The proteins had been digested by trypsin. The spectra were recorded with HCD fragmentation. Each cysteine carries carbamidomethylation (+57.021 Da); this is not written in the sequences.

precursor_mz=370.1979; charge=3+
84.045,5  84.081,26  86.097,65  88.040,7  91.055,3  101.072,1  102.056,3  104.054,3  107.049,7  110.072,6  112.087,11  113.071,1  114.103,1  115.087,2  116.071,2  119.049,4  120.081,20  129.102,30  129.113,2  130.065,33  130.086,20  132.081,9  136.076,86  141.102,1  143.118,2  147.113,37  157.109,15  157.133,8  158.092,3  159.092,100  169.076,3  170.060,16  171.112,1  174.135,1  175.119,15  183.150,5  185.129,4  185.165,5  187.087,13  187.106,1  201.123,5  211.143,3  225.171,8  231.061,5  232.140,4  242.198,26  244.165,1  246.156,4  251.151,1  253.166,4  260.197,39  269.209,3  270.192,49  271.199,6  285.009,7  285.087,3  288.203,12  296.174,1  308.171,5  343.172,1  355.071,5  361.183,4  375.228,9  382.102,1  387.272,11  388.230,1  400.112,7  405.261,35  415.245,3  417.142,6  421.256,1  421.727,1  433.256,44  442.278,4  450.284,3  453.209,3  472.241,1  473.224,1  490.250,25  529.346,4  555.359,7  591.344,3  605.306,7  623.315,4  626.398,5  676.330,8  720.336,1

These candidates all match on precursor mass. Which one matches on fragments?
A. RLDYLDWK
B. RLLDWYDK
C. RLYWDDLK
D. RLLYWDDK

Select C (RLYWDDLK). The b and y ions that match come to 2 for A, 2 for B, 6 for C and 2 for D.

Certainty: 99%
Ions assigned:
* 159.092 = imm(W)
* 136.076 = imm(Y)
* 86.097 = imm(L/I)
* 270.192 = b2
* 433.256 = b3
* 260.197 = y2
* 147.113 = y1
* 405.261 = a3
* 129.102 = y1-H2O
* 84.081 = imm(K-NH3)
* 242.198 = a2
* 490.250 = y4
* 130.086 = y1-NH3
* 112.087 = imm(R-NH3)
* 676.330 = y5
* 88.040 = imm(D)
* 417.142 = internal WDD
* 231.061 = internal DD
* 253.166 = b2-NH3
* 415.245 = b3-H2O
* 129.113 = a1
* 473.224 = y4-NH3
* 472.241 = y4-H2O